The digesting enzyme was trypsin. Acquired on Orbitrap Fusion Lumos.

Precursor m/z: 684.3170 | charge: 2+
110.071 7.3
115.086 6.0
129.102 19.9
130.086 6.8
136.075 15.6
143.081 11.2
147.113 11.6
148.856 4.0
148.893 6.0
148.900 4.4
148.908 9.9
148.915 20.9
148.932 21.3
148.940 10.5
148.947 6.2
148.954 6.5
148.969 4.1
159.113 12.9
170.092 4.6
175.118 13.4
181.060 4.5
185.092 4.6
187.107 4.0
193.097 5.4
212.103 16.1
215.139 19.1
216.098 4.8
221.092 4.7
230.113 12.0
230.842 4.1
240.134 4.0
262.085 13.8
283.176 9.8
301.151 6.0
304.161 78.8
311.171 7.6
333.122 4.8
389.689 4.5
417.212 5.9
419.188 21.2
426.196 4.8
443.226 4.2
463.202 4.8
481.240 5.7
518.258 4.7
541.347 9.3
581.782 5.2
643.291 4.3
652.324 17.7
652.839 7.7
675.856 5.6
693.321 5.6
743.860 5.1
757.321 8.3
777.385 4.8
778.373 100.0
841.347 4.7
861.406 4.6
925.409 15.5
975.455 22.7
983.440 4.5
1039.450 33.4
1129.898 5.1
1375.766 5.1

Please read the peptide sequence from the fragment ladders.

Since the precursor at m/z 684.3170 has charge 2+, its neutral mass is 1366.619 Da.

y-ion ladder, read starting at the C-terminus, from H2O plus a proton (19.018):
y1 175.118: +156.100 = R
y2 304.161: +129.043 = E
y3 419.188: +115.027 = perhaps D
y4 518.258: +99.070 = V
y6 778.373: +260.115 = tentatively L/I + M(+15.99), or P + Y, order unknown
y7 925.409: +147.036 = M(+15.99)
y8 1039.450: +114.041 = N
Whole peptide (MH+) minus the last y ion: 328.18 = a gap (residues unknown)

Here is the b series, read from the N-terminus and starting from a proton (1.007):
b2 143.081: +142.074 = perhaps A + A
b3 230.113: +87.032 = S
b5 443.226: +213.113 = tentatively G + R, or N + V, order unknown

Across the two ladders, b 230.113 to the complement of y 1039.450: 99.07 = V

Combined: (142.074 Da)SVNM[+15.9949](260.115 Da)V(115.027 Da)ER. These steps give only the mass of each gap.

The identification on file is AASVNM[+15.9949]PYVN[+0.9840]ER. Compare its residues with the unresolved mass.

142.074: AA, 142.074 by calculation
260.115: PY, 260.116 by calculation
115.027: N[+0.9840], 115.027 by calculation
The whole peptide comes to 1366.619 Da, against 1366.619 measured.

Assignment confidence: near certain, 99%
Fragment ions: 175.118 [y1], 304.161 [y2], 419.188 [y3], 518.258 [y4], 778.373 [y6], 389.689 [y6^2+], 925.409 [y7], 463.202 [y7^2+], 1039.450 [y8], 143.081 [b2], 230.113 [b3], 443.226 [b5], 861.406 [y7-64], 975.455 [y8-64], 212.103 [b3-18], 311.171 [b4-18], 426.196 [b5-17], 115.086 [a2], 159.113 [internal SV-28], 187.107 [internal SV], 262.085 [internal NM[+15.9949]], 301.151 [internal SVN], 136.075 [Imm-Y]